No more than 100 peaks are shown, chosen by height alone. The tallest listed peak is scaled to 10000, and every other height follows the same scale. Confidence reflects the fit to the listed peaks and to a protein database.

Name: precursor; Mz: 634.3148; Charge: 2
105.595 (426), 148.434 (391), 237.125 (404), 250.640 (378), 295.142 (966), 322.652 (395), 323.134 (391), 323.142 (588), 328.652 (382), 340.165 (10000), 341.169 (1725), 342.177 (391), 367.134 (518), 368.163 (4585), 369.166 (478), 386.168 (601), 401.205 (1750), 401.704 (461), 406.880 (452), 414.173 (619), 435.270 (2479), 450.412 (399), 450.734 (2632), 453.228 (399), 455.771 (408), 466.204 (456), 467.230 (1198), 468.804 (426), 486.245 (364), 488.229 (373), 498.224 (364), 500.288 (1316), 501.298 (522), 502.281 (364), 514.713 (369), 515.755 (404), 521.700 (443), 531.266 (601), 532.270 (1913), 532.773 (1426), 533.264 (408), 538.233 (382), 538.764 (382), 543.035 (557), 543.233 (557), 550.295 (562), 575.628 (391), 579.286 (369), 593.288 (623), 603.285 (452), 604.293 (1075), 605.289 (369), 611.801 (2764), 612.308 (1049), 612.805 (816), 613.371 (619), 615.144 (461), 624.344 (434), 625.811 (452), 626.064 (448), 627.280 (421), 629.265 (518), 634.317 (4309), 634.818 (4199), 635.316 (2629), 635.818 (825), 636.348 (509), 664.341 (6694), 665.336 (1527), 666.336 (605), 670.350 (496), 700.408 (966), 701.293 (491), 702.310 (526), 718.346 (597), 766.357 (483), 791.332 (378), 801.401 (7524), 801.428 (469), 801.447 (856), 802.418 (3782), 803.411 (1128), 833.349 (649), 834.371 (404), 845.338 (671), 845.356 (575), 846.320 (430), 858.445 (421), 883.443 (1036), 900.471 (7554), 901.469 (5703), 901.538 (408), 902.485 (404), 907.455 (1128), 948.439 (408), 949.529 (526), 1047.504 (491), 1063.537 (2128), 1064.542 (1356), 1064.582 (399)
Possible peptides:
  (cam)-FYVHNDIFR, 85%
Mods: carbamidomethylation on the N-terminus
Formula: C60H82N16O15
Precursor error: +0.4 ppm
Bonds covered: 6 of 8
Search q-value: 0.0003
Observed mass: 1266.615 Da
Order taken from the database: I7-R9
Annotated peaks: 340.165 [a2+] | 341.169 [a2+ isotope] | 367.134 [internal HND] | 368.163 [b2+] | 369.166 [b2+ isotope] | 401.205 [y6++] | 401.704 [y6++ isotope] | 435.270 [y3+] | 450.734 [y7++] | 466.204 [internal VHND] | 467.230 [b3+] | 532.270 [y8++] | 532.773 [y8++ isotope] | 533.264 [y4-NH3+] | 550.295 [y4+] | 604.293 [b4+] | 625.811 [parent-NH3++] | 634.317 [parent++] | 634.818 [parent++ isotope] | 635.316 [parent++ 2nd isotope] | 635.818 [parent++ 3rd isotope] | 664.341 [y5+] | 701.293 [b5-NH3+] | 718.346 [b5+] | 801.401 [y6+] | 833.349 [b6+] | 883.443 [y7-NH3+] | 900.471 [y7+] | 901.469 [y7+ isotope] | 1063.537 [y8+] | 1064.542 [y8+ isotope]

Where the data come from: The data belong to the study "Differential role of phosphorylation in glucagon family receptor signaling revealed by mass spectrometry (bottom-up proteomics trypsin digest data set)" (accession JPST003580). Species: Homo sapiens. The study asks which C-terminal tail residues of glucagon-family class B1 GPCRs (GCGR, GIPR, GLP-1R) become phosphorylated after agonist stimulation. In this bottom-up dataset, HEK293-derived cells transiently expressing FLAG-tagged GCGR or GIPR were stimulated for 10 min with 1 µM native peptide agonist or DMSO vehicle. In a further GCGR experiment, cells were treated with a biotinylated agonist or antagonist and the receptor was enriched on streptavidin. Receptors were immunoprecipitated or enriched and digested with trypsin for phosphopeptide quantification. Experimental condition: strain: FreeStyle 293-F; material: cells; treatment: biotinylated GCGR antagonist; dose: 1 µM; time: 10 min. Proteins were proteolysed with trypsin.